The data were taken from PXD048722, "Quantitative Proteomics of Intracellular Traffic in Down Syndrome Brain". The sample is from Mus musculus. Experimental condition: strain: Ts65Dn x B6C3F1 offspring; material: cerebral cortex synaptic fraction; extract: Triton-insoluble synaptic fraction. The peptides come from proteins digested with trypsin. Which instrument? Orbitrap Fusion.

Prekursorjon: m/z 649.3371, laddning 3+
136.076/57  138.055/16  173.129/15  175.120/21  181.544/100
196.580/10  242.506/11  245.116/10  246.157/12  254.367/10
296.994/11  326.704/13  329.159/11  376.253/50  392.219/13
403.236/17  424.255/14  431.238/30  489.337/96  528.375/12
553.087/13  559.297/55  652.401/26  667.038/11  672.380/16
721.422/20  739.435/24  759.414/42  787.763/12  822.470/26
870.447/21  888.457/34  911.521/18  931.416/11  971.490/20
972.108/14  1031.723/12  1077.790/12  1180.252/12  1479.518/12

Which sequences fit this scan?
1) (+304.21)-ALYSTAM(+15.99)ESIQGGAAR, probability 99%

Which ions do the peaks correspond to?
mz,ion
489.337,b2
136.076,Y immonium
559.297,y6
376.253,b1
759.414,y8
888.457,y9
431.238,y5
652.401,b3
822.470,b5-H2O
739.435,b4
175.120,y1
870.447,y9-H2O
721.422,b4-H2O
971.490,y10-CH4SO
911.521,b6
672.380,y7
246.157,y2